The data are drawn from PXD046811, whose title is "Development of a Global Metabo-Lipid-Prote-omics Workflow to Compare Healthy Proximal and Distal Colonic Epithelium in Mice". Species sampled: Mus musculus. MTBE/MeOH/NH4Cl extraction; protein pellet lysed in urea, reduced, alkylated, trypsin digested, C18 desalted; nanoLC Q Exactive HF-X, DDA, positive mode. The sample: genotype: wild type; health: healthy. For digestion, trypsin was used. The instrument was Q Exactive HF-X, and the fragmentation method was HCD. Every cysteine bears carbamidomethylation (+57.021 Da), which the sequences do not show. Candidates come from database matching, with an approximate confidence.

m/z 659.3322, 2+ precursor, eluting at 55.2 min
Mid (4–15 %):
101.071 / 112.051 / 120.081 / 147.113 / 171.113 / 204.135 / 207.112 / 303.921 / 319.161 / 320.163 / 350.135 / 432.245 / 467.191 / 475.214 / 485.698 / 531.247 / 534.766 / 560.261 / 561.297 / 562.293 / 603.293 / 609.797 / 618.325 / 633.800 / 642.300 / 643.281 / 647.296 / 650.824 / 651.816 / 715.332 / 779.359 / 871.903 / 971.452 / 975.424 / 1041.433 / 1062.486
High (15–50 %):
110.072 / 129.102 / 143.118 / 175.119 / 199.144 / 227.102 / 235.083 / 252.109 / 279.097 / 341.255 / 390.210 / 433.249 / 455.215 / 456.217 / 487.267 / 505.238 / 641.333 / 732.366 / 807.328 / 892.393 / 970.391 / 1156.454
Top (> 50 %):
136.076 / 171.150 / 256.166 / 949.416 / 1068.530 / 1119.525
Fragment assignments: 101.071 = imm Q, 171.150 = a2+, 175.119 = y1+, 199.144 = b2+, 256.166 = b3+, 390.210 = y3+, 475.214 = y8++, 505.238 = y4+, 560.261 = y10++, 609.797 = y11++, 618.325 = y5+, 650.824 = precursor-NH3++, 715.332 = y6-NH3+, 732.366 = y6+, 892.393 = y7+, 949.416 = y8+, 1119.525 = y10+
Likeliest peptide: VVGIGCNLDSQR 0.99
Modified residues: only the fixed ones | Formula: C53H92N18O19S | Error: -0.6 ppm | Explained intensity: 36% | Backbone bonds with an ion: 10 of 11 | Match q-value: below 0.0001 | Source protein: Ubiquitin-conjugating enzyme E2 variant 3 (Uevld, Q3U1V6) | Residues the ladder does not order: S10-Q11